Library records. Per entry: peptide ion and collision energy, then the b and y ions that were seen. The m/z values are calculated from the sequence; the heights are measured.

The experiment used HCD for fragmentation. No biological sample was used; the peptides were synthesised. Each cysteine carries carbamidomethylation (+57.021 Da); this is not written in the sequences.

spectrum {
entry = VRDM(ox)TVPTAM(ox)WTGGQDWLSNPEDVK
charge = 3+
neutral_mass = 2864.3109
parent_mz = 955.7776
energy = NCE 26
147.113 12% y1
246.181 12% y2
361.208 8% y3
494.250 5% b9++
567.768 12% b10++
587.304 62% y5
619.287 8% b5
660.807 5% b11++
701.346 25% y6
718.355 100% b6
773.363 8% y14++
788.378 48% y7
866.402 5% y15++
901.463 27% y8
916.456 10% b8
987.493 18% b9
1074.489 20% y19++
1087.542 18% y9
1134.528 40% b10
1202.569 25% y10
1320.608 8% b11
1421.655 5% b12
1444.670 30% y13
1545.718 20% y14
}

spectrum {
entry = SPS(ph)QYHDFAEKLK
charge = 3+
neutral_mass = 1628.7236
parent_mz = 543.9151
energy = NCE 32
147.113 66% y1
185.092 100% b2
194.650 2% y3++
260.197 48% y2
294.689 2% y5++
352.090 2% b3
368.224 11% y6++
388.292 29% y3
390.639 13% b6++
425.737 6% y7++
448.153 29% b7++
480.149 3% b4
494.267 44% y8++
517.334 27% y4
521.687 5% b8++
575.798 31% y9++
588.372 63% y5
639.828 13% y10++
643.212 5% b5
735.440 52% y6
850.467 64% y7
895.298 3% b7
987.526 23% y8
1150.589 3% y9
1242.446 3% b10
}

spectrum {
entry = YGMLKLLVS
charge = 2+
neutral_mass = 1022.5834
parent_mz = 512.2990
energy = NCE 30
106.050 46% y1
205.118 37% y2
221.092 46% b2
352.133 30% b3
353.701 3% b6++
402.257 2% y7++
410.243 8% b7++
431.286 2% y4
459.778 1% b8++
465.217 13% b4
559.381 20% y5
593.312 10% b5
672.465 22% y6
706.396 42% b6
803.506 11% y7
819.480 100% b7
860.527 20% y8
918.548 22% b8
}

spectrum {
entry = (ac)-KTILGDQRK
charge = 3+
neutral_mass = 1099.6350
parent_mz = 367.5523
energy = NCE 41
147.113 7% y1
171.113 31% b1
216.140 6% y3++
272.160 14% b2
273.653 7% y4++
302.164 7% y5++
303.214 8% y2
358.706 3% y6++
385.245 7% b3
415.248 2% y7++
431.272 100% y3
546.299 11% y4
603.321 29% y5
716.405 16% y6
}

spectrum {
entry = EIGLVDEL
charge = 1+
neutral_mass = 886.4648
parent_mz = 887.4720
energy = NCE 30
132.102 9% y1
243.134 49% b2
261.145 9% y2
300.155 100% b3
376.171 10% y3
413.239 57% b4
475.240 10% y4
512.308 8% b5
627.335 11% b6
}

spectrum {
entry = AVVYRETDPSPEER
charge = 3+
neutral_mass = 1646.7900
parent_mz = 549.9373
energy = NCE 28
171.113 18% b2
175.119 2% y1
265.632 9% y4++
270.181 2% b3
304.162 6% y2
357.674 12% y6++
433.204 2% y3
467.735 1% b8++
530.257 29% y4
608.284 3% y10++
617.289 6% y5
689.815 27% y11++
714.342 36% y6
739.350 100% y12++
788.884 3% y13++
819.436 1% b7
829.369 1% y7
934.463 20% b8
1118.548 2% b10
}